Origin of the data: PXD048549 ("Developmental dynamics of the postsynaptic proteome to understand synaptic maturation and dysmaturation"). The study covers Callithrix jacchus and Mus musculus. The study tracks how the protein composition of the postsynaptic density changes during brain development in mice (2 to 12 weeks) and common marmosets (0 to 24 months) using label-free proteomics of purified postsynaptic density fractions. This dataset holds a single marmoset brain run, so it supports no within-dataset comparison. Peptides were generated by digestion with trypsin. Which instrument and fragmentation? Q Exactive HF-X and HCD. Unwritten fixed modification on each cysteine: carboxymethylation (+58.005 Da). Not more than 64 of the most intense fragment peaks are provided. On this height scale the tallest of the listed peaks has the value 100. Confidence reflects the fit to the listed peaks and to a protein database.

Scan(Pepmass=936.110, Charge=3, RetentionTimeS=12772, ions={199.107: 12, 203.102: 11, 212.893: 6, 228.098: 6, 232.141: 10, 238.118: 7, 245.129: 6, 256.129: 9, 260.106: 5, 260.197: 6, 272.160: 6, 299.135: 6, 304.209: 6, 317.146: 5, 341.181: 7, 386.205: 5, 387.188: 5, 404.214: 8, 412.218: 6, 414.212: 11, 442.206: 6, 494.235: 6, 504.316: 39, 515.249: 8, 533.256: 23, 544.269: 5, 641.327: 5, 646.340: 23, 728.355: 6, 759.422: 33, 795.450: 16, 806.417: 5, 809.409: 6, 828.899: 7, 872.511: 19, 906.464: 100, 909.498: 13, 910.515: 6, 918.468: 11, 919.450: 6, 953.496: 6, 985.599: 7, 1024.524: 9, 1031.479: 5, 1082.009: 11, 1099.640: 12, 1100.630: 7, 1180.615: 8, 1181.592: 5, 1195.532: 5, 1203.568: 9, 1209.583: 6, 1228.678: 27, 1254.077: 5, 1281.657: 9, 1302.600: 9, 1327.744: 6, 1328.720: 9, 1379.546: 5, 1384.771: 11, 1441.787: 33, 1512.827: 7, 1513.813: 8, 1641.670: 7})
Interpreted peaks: 260.197 = y2+; 504.316 = y4+; 795.450 = y7+; 909.498 = y8+; 1024.524 = y9+; 1180.615 = y11+; 1281.657 = y12+; 641.327 = y12++; 1031.479 = y18++; 1082.009 = y19++; 1203.568 = y21++; 1254.077 = y22++; 1302.600 = y23++; 203.102 = b2+; 272.160 = a3+; 238.118 = internal PTG-H2O; 256.129 = internal PTG; 386.205 = internal QTGV; 442.206 = internal PTGW
Rank 1: TTPTGWTLDQCIQTGVDNPGHPFIK + a sodium ion in place of a proton (+21.982 Da) (site open)
Certainty: 0.90
Alternatives: n/a
Precursor neutral mass: 2805.308 Da